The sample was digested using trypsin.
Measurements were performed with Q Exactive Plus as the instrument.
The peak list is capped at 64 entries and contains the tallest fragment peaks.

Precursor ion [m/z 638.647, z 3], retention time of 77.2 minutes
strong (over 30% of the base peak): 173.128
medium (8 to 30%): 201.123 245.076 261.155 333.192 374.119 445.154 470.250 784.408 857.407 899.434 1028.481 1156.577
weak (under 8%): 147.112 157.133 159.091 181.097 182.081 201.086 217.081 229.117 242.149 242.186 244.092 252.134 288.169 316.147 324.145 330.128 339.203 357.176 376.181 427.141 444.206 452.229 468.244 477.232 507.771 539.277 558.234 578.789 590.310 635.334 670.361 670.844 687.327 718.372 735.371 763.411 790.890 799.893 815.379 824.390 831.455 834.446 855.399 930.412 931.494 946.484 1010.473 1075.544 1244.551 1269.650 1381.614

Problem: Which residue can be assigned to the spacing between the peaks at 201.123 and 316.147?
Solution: They sit 115.024 apart, and that matches aspartate (D) (residue mass 115.027).

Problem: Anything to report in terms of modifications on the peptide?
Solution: Yes. The peptide carries the following: deamidation on N10.

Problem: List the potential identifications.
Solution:
* SLDEEAIKEN(deam)NSIHWK (fairly high)
* SLDEEAIKENN(deam)SIHWK (very low)
The peaks do not settle the modification site.

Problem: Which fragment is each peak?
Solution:
  147.112 y1
  333.192 y2
  470.250 y3
  670.361 y5
  784.408 y6
  899.434 y7
  1028.481 y8
  1156.577 y9
  578.789 y9^2
  1269.650 y10
  635.334 y10^2
  670.844 y11^2
  735.371 y12^2
  799.893 y13^2
  857.407 y14^2
  201.123 b2
  316.147 b3
  1244.551 b11
  1010.473 y8-18
  790.890 y13-18^2
  173.128 a2
  201.086 int EA
  217.081 int DE-28
  229.117 int LD
  242.186 int IK
  245.076 int DE
  324.145 int HW
  330.128 int EEA
  374.119 int DEE
  445.154 int DEEA
  159.091 immonium W

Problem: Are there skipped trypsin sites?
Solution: Number missed: 1, directly after K8.

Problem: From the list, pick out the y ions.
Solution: y1, y2, y3, y5, y6, y7, y8, y9, y10, y11, y12, y13 and y14.

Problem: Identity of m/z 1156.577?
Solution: The identity of the m/z 1156.577 peak is y9: the last 9 residues (KENNSIHWK), charge 1+.

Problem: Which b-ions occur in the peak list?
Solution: b2, b3 and b11.